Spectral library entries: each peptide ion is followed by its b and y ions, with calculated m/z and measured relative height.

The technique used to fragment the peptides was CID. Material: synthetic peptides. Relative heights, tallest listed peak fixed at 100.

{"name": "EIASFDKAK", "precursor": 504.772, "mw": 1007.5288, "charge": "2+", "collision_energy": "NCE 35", "peak_list": {"147.113": [2, "y1"],"218.150": [6, "y2"],"231.140": [1, "y4²⁺"],"243.134": [18, "b2"],"304.674": [1, "y5²⁺"],"314.171": [3, "b3"],"346.245": [36, "y3"],"348.190": [11, "y6²⁺"],"383.708": [36, "y7²⁺"],"401.203": [3, "b4"],"431.719": [2, "b8²⁺"],"440.250": [22, "y8²⁺"],"461.272": [17, "y4"],"548.271": [1, "b5"],"608.340": [24, "y5"],"663.298": [11, "b6"],"695.372": [40, "y6"],"766.409": [100, "y7"],"791.393": [2, "b7"],"862.430": [13, "b8"],"879.493": [1, "y8"]}}

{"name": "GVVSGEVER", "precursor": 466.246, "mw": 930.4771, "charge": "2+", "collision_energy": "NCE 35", "peak_list": {"157.097": [14, "b2"],"175.119": [3, "y1"],"256.166": [27, "b3"],"266.640": [1, "y4²⁺"],"295.151": [1, "y5²⁺"],"304.162": [7, "y2"],"338.667": [1, "y6²⁺"],"343.198": [25, "b4"],"388.201": [100, "y7²⁺"],"400.219": [4, "b5"],"403.230": [9, "y3"],"437.735": [1, "y8²⁺"],"529.262": [5, "b6"],"532.273": [10, "y4"],"589.294": [55, "y5"],"628.330": [5, "b7"],"676.326": [97, "y6"],"757.373": [6, "b8"],"775.394": [54, "y7"]}}

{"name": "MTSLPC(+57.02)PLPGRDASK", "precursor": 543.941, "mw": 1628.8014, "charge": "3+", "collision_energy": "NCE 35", "peak_list": {"153.095": [1, "y3²⁺"],"210.608": [1, "y4²⁺"],"233.095": [10, "b2"],"234.145": [1, "y2"],"305.182": [1, "y3"],"317.169": [1, "y6²⁺"],"320.127": [1, "b3"],"365.696": [1, "y7²⁺"],"433.212": [4, "b4"],"470.764": [2, "y9²⁺"],"530.264": [1, "b5"],"550.779": [1, "y10²⁺"],"576.310": [1, "y5"],"599.306": [45, "y11²⁺"],"633.331": [1, "y6"],"655.848": [5, "y12²⁺"],"663.321": [1, "b12²⁺"],"690.295": [10, "b6"],"698.839": [1, "b13²⁺"],"699.364": [100, "y13²⁺"],"730.384": [4, "y7"],"742.355": [1, "b14²⁺"],"749.888": [36, "y14²⁺"],"787.348": [1, "b7"],"843.468": [1, "y8"],"900.432": [1, "b8"],"940.521": [1, "y9"],"1100.552": [1, "y10"],"1197.604": [1, "y11"]}}

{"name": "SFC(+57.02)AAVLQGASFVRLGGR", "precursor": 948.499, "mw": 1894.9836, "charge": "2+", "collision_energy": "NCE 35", "peak_list": {"289.162": [5, "y3"],"395.138": [17, "b3"],"402.246": [25, "y4"],"466.175": [9, "b4"],"510.291": [9, "y10²⁺"],"537.213": [24, "b5"],"558.347": [16, "y5"],"574.320": [24, "y11²⁺"],"636.281": [30, "b6"],"657.415": [8, "y6"],"680.396": [27, "y13²⁺"],"749.365": [26, "b7"],"751.434": [28, "y15²⁺"],"804.422": [39, "b15²⁺"],"804.484": [39, "y7"],"831.449": [70, "y16²⁺"],"832.932": [25, "b16²⁺"],"877.424": [33, "b8"],"891.516": [43, "y8"],"904.983": [100, "y17²⁺"],"962.553": [4, "y9"],"1005.482": [16, "b10"],"1019.574": [29, "y10"],"1147.633": [25, "y11"],"1260.717": [30, "y12"],"1338.651": [8, "b13"],"1359.786": [16, "y13"],"1430.823": [4, "y14"],"1494.752": [16, "b14"],"1501.860": [5, "y15"],"1607.836": [10, "b15"],"1661.890": [1, "y16"],"1664.858": [6, "b16"],"1721.879": [36, "b17"]}}

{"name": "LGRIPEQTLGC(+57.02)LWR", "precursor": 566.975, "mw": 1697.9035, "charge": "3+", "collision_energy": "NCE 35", "peak_list": {"171.113": [1, "b2"],"175.119": [2, "y1"],"181.103": [1, "y2²⁺"],"220.653": [1, "b4²⁺"],"269.179": [1, "b5²⁺"],"317.660": [2, "y4²⁺"],"327.214": [2, "b3"],"333.700": [2, "b6²⁺"],"346.171": [2, "y5²⁺"],"361.198": [11, "y2"],"397.730": [13, "b7²⁺"],"402.713": [6, "y6²⁺"],"440.298": [7, "b4"],"448.253": [38, "b8²⁺"],"453.237": [5, "y7²⁺"],"474.282": [11, "y3"],"504.795": [39, "b9²⁺"],"517.266": [3, "y8²⁺"],"533.306": [15, "b10²⁺"],"537.351": [2, "b5"],"581.787": [1, "y9²⁺"],"613.322": [6, "b11²⁺"],"630.314": [4, "y10²⁺"],"634.313": [15, "y4"],"666.393": [6, "b6"],"669.864": [9, "b12²⁺"],"686.856": [1, "y11²⁺"],"691.334": [100, "y5"],"762.903": [8, "b13²⁺"],"793.417": [2, "y13²⁺"],"794.452": [8, "b7"],"804.419": [18, "y6"],"895.500": [8, "b8"],"905.466": [11, "y7"],"1008.584": [1, "b9"],"1033.525": [1, "y8"],"1065.605": [1, "b10"],"1162.567": [1, "y9"],"1225.636": [1, "b11"],"1259.620": [1, "y10"]}}

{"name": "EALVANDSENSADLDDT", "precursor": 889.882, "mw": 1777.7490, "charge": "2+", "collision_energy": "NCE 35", "peak_list": {"314.171": [26, "b3"],"350.119": [18, "y3"],"413.239": [42, "b4"],"463.203": [24, "y4"],"484.277": [32, "b5"],"578.230": [59, "y5"],"598.320": [19, "b6"],"649.268": [33, "y6"],"713.346": [52, "b7"],"736.300": [34, "y7"],"800.378": [19, "b8"],"850.342": [54, "y8"],"929.421": [45, "b9"],"979.385": [20, "y9"],"1043.464": [55, "b10"],"1066.417": [26, "y10"],"1130.496": [33, "b11"],"1181.444": [19, "y11"],"1201.533": [100, "b12"],"1295.487": [26, "y12"],"1316.560": [65, "b13"],"1366.524": [64, "y13"],"1429.644": [60, "b14"],"1465.593": [11, "y14"],"1544.671": [25, "b15"],"1659.698": [1, "b16"]}}

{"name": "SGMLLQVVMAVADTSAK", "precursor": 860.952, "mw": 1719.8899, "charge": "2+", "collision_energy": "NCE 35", "peak_list": {"276.101": [2, "b3"],"305.182": [4, "y3"],"389.185": [14, "b4"],"406.230": [12, "y4"],"502.269": [23, "b5"],"521.257": [39, "y5"],"546.292": [2, "y11²⁺"],"592.294": [81, "y6"],"610.321": [2, "y12²⁺"],"630.328": [10, "b6"],"666.863": [4, "y13²⁺"],"691.362": [50, "y7"],"729.396": [54, "b7"],"762.399": [74, "y8"],"817.436": [7, "y16²⁺"],"828.465": [76, "b8"],"893.440": [48, "y9"],"959.505": [45, "b9"],"992.508": [100, "y10"],"1030.542": [45, "b10"],"1091.577": [41, "y11"],"1129.611": [66, "b11"],"1200.648": [43, "b12"],"1219.635": [54, "y12"],"1315.675": [11, "b13"],"1332.719": [17, "y13"],"1416.723": [14, "b14"],"1445.803": [8, "y14"],"1503.755": [2, "b15"],"1574.792": [4, "b16"],"1576.844": [1, "y15"]}}

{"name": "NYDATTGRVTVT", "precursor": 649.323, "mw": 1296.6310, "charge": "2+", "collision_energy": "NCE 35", "peak_list": {"219.134": [10, "y2"],"278.114": [19, "b2"],"320.182": [6, "y3"],"367.214": [1, "y7²⁺"],"393.140": [11, "b3"],"417.738": [1, "y8²⁺"],"419.250": [9, "y4"],"440.201": [2, "b8²⁺"],"464.178": [15, "b4"],"489.736": [8, "b9²⁺"],"540.259": [55, "b10²⁺"],"565.225": [13, "b5"],"589.794": [100, "b11²⁺"],"592.301": [5, "y11²⁺"],"632.373": [37, "y6"],"666.273": [6, "b6"],"723.294": [2, "b7"],"733.420": [29, "y7"],"834.468": [37, "y8"],"879.396": [26, "b8"],"905.505": [18, "y9"],"978.464": [42, "b9"],"1020.532": [50, "y10"],"1079.512": [53, "b10"],"1178.580": [6, "b11"],"1183.595": [1, "y11"]}}

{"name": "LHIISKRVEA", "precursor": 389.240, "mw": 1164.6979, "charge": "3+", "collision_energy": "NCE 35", "peak_list": {"219.098": [1, "y2"],"239.163": [1, "b4²⁺"],"251.150": [49, "b2"],"282.679": [1, "b5²⁺"],"301.685": [1, "y5²⁺"],"318.166": [1, "y3"],"345.201": [11, "y6²⁺"],"364.234": [9, "b3"],"401.743": [15, "y7²⁺"],"424.777": [1, "b7²⁺"],"458.285": [100, "y8²⁺"],"474.267": [5, "y4"],"474.311": [5, "b8²⁺"],"477.318": [2, "b4"],"526.814": [62, "y9²⁺"],"538.832": [9, "b9²⁺"],"564.350": [1, "b5"],"602.362": [2, "y5"],"689.394": [13, "y6"],"692.445": [1, "b6"],"802.478": [5, "y7"],"848.547": [1, "b7"],"915.562": [1, "y8"]}}

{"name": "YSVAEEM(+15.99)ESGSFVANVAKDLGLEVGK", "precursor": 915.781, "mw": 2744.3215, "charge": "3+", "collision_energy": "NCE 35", "peak_list": {"273.168": [1, "y5²⁺"],"303.203": [2, "y3"],"350.171": [2, "b3"],"358.221": [1, "y7²⁺"],"421.208": [3, "b4"],"432.245": [2, "y4"],"479.782": [1, "y9²⁺"],"515.301": [1, "y10²⁺"],"545.329": [1, "y5"],"550.251": [3, "b5"],"602.351": [4, "y6"],"621.856": [2, "y12²⁺"],"657.375": [7, "y13²⁺"],"679.293": [2, "b6"],"706.909": [3, "y14²⁺"],"715.435": [6, "y7"],"780.443": [7, "y15²⁺"],"823.959": [7, "y16²⁺"],"826.329": [12, "b7"],"830.462": [5, "y8"],"852.470": [27, "y17²⁺"],"895.986": [26, "y18²⁺"],"955.371": [3, "b8"],"958.441": [2, "b18²⁺"],"958.557": [2, "y9"],"960.507": [30, "y19²⁺"],"1015.954": [2, "b19²⁺"],"1029.594": [5, "y10"],"1034.025": [46, "y20²⁺"],"1042.403": [2, "b9"],"1072.496": [1, "b20²⁺"],"1098.546": [74, "y21²⁺"],"1099.425": [37, "b10"],"1101.007": [4, "b21²⁺"],"1128.662": [2, "y11"],"1157.549": [3, "b22²⁺"],"1163.068": [82, "y22²⁺"],"1186.457": [2, "b11"],"1198.586": [100, "y23²⁺"],"1242.705": [2, "y12"],"1248.120": [19, "y24²⁺"],"1271.604": [1, "b24²⁺"],"1291.636": [5, "y25²⁺"],"1300.115": [2, "b25²⁺"],"1313.742": [2, "y13"],"1333.525": [1, "b12"],"1412.811": [1, "y14"],"1432.594": [1, "b13"],"1503.631": [1, "b14"],"1559.879": [1, "y15"],"1617.674": [1, "b15"],"1646.911": [1, "y16"],"1703.933": [1, "y17"],"1716.742": [1, "b16"],"1787.779": [1, "b17"],"1790.965": [1, "y18"]}}

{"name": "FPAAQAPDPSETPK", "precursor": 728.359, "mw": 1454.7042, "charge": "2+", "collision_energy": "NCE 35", "peak_list": {"244.166": [4, "y2"],"245.128": [4, "b2"],"316.166": [6, "b3"],"345.213": [5, "y3"],"387.187": [8, "y7²⁺"],"387.203": [8, "b4"],"435.714": [1, "y8²⁺"],"471.232": [1, "y9²⁺"],"474.256": [1, "y4"],"515.261": [15, "b5"],"535.262": [1, "y10²⁺"],"561.288": [1, "y5"],"586.298": [38, "b6"],"606.299": [1, "y12²⁺"],"654.825": [17, "y13²⁺"],"658.341": [100, "y6"],"683.351": [1, "b7"],"773.368": [3, "y7"],"798.378": [62, "b8"],"870.420": [89, "y8"],"895.431": [1, "b9"],"941.457": [45, "y9"],"982.463": [1, "b10"],"1069.516": [13, "y10"],"1111.505": [5, "b11"],"1140.553": [12, "y11"],"1211.590": [10, "y12"],"1212.553": [13, "b12"],"1309.606": [1, "b13"]}}

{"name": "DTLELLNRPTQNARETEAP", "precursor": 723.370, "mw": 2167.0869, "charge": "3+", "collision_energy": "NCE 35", "peak_list": {"217.082": [1, "b2"],"316.150": [1, "y3"],"330.166": [1, "b3"],"387.193": [2, "y7²⁺"],"417.198": [1, "y4"],"444.215": [1, "y8²⁺"],"459.209": [2, "b4"],"478.264": [1, "b8²⁺"],"508.244": [1, "y9²⁺"],"546.241": [1, "y5"],"558.768": [2, "y10²⁺"],"572.293": [3, "b5"],"577.314": [1, "b10²⁺"],"607.294": [6, "y11²⁺"],"641.344": [2, "b11²⁺"],"685.345": [20, "y12²⁺"],"685.377": [20, "b6"],"698.365": [3, "b12²⁺"],"702.342": [9, "y6"],"733.884": [2, "b13²⁺"],"742.366": [7, "y13²⁺"],"773.379": [2, "y7"],"798.908": [5, "y14²⁺"],"799.420": [6, "b7"],"811.934": [1, "b14²⁺"],"855.450": [6, "y15²⁺"],"876.455": [2, "b15²⁺"],"887.422": [2, "y8"],"919.971": [4, "y16²⁺"],"926.979": [4, "b16²⁺"],"955.521": [3, "b8"],"976.513": [3, "y17²⁺"],"991.500": [25, "b17²⁺"],"1015.480": [1, "y9"],"1027.019": [100, "b18²⁺"],"1027.037": [100, "y18²⁺"],"1052.573": [1, "b9"],"1116.528": [1, "y10"],"1153.621": [1, "b10"],"1213.581": [1, "y11"]}}

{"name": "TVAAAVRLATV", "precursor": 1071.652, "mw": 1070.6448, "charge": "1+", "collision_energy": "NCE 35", "peak_list": {"343.198": [2, "b4"],"403.255": [1, "y4"],"414.235": [14, "b5"],"513.303": [13, "b6"],"559.356": [13, "y5"],"658.425": [13, "y6"],"669.404": [100, "b7"],"729.462": [18, "y7"],"782.488": [26, "b8"],"800.499": [19, "y8"],"853.525": [33, "b9"],"871.536": [20, "y9"],"954.573": [91, "b10"],"970.604": [15, "y10"]}}

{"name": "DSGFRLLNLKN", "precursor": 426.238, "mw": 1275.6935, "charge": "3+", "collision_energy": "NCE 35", "peak_list": {"131.081": [1, "y2²⁺"],"133.061": [1, "y1"],"203.066": [9, "b2"],"244.645": [3, "y4²⁺"],"260.088": [1, "b3"],"261.156": [2, "y2"],"282.132": [1, "b5²⁺"],"301.187": [1, "y5²⁺"],"338.674": [2, "b6²⁺"],"374.240": [4, "y3"],"395.216": [8, "b7²⁺"],"407.156": [2, "b4"],"435.780": [5, "y7²⁺"],"452.238": [1, "b8²⁺"],"488.283": [23, "y4"],"509.314": [9, "y8²⁺"],"537.825": [100, "y9²⁺"],"563.257": [1, "b5"],"572.827": [3, "b10²⁺"],"581.341": [3, "y10²⁺"],"601.367": [2, "y5"],"676.341": [1, "b6"],"714.451": [1, "y6"],"789.425": [1, "b7"],"903.468": [1, "b8"],"1016.552": [1, "b9"],"1017.620": [1, "y8"]}}